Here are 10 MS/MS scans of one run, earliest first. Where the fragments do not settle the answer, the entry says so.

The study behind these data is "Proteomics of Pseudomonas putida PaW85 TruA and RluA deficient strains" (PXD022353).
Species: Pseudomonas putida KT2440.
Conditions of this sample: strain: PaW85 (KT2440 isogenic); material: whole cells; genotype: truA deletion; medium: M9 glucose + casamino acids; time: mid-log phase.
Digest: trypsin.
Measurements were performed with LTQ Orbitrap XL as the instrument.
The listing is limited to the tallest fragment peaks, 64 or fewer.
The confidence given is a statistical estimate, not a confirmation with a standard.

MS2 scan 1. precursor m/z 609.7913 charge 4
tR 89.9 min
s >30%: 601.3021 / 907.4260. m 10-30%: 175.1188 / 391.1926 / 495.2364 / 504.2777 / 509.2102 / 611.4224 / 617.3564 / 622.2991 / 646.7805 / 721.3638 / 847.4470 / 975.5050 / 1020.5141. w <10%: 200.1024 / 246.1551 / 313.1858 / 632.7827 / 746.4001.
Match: SNHSYFAPHGGHPAQTELLTDR isolated at M+1 (prob. 0.90)
Assigned peaks:
  175.1188 y1
  391.1926 y3
  504.2777 y4
  617.3564 y5
  746.4001 y6
  847.4470 y7
  975.5050 y8
  646.7805 b12++

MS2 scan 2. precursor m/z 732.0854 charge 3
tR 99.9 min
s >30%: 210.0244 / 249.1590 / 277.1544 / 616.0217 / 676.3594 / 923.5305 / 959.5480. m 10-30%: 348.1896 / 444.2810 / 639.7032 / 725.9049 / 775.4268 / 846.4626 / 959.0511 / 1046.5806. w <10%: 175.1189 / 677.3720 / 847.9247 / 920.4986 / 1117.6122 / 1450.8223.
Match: YIAPGKLPVHASLAVGAVHHR isolated at M+1 (prob. 0.99)
Assigned peaks:
  175.1189 y1
  676.3594 y6
  775.4268 y7
  846.4626 y8
  959.5480 y9
  1046.5806 y10
  1117.6122 y11
  677.3720 y13++
  1450.8223 y14
  725.9049 y14++
  923.5305 y18++
  616.0217 y18+++
  959.0511 y19++
  639.7032 y19+++
  277.1544 b2
  348.1896 b3
  249.1590 a2

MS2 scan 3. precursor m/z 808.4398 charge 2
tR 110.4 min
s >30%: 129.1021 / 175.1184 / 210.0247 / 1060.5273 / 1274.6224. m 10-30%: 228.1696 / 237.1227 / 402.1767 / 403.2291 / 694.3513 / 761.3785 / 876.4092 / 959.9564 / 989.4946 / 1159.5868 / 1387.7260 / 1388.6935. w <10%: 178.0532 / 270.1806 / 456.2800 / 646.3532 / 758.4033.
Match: VKIDVAIDDKDLDR isolated at M+1 (prob. 0.99)
Assigned peaks:
  175.1184 y1
  403.2291 y3
  646.3532 y5
  761.3785 y6
  876.4092 y7
  989.4946 y8
  1060.5273 y9
  1159.5868 y10
  1274.6224 y11
  1387.7260 y12
  694.3513 y12++
  758.4033 y13++
  228.1696 b2
  456.2800 b4

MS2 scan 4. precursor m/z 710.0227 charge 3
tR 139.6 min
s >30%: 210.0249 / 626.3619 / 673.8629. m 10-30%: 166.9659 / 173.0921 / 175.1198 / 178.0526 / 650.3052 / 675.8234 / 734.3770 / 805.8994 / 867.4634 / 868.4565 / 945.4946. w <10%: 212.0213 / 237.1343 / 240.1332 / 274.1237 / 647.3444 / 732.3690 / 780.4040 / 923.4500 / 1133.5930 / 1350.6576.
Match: TASTGVFLGC(cam)SGYSLPPKER isolated at M+1 (prob. 0.90)
Assigned peaks:
  175.1198 y1
  626.3619 y5
  1133.5930 y10
  1350.6576 y12
  675.8234 y12++
  732.3690 y13++
  805.8994 y14++
  173.0921 b2

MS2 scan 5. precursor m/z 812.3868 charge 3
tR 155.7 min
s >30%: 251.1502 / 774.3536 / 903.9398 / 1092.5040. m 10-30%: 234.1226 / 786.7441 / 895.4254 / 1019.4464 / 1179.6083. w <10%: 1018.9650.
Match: IHFDDIRPEEWTPSYAGASSR isolated at M+1 (prob. 0.60); alternatively something unlisted (prob. 0.40)
Assigned peaks:
  895.4254 y9
  903.9398 y16++
  1018.9650 y18++
  1092.5040 y19++
  774.3536 y20+++
  251.1502 b2

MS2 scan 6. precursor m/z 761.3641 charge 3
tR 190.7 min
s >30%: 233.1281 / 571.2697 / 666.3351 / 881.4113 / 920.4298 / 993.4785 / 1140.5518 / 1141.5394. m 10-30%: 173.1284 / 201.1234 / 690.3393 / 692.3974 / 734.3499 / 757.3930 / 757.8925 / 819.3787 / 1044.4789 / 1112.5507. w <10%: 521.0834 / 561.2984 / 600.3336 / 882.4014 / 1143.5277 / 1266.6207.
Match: FRQAYPTEFPYFNGMGLDK isolated at M+1 (prob. 0.90)
Assigned peaks:
  734.3499 y7
  881.4113 y8
  1044.4789 y9
  1141.5394 y10
  571.2697 y10++
  666.3351 b5
  993.4785 b8
  1140.5518 b9
  1112.5507 a9

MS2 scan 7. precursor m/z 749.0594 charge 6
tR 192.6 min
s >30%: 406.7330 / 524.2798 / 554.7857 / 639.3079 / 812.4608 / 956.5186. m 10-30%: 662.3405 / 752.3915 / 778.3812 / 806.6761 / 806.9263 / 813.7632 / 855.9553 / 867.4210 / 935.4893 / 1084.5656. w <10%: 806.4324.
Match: MRGHQAAKLDPLGLWQRPAPVDLSINHYGLTNADLDTTFR isolated at M+1 (prob. 0.55); alternatively something unlisted (prob. 0.45)
Assigned peaks:
  524.2798 y4
  639.3079 y5
  752.3915 y6
  867.4210 y7
  554.7857 b10++

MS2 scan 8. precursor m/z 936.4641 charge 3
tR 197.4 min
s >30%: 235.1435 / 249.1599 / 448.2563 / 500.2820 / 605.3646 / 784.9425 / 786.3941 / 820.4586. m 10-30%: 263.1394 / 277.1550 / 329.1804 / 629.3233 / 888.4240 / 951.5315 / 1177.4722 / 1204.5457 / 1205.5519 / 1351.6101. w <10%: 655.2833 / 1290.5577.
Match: SGIAIAGIAGDQQSALFGQMC(cam)VEPGQAK isolated at M+3 (prob. 0.60); alternatively something unlisted (prob. 0.40)
Assigned peaks:
  500.2820 y5
  629.3233 y6
  888.4240 y8
  1204.5457 y11
  1351.6101 y12
  329.1804 b4
  1205.5519 y11 M+1

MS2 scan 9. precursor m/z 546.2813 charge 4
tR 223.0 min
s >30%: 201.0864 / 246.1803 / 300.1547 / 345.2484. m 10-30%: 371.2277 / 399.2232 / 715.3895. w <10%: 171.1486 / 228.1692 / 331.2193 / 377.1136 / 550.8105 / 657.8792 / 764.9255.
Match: TC(cam)DYIVDTINALKDLDRR isolated at M+1 (prob. 0.90)
Assigned peaks:
  331.2193 y2
  550.8105 y9++
  657.8792 y11++
  715.3895 y12++
  764.9255 y13++
  377.1136 b3

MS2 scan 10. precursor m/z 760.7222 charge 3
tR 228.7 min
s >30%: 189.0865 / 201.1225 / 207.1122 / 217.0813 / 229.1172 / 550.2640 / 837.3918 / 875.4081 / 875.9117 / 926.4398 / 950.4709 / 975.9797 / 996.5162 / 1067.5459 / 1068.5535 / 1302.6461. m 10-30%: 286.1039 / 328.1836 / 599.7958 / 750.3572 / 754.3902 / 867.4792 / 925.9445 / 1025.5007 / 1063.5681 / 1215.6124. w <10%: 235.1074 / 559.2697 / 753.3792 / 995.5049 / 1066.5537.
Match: YAGQDKVNPGSVILSAEMMLR isolated at M+1 (prob. 0.75); alternatively YAGKDQVNPGSVILSAEMMLR isolated at M+1 (prob. 0.15)
Another sequence also explains some of the peaks.
Assigned peaks, taking the likeliest candidate:
  750.3572 y6
  837.3918 y7
  950.4709 y8
  1063.5681 y9
  235.1074 b2
  559.2697 b11++
  550.2640 b11-H2O++
  599.7958 b12-H2O++
  207.1122 a2
  754.3902 prec-H2O+++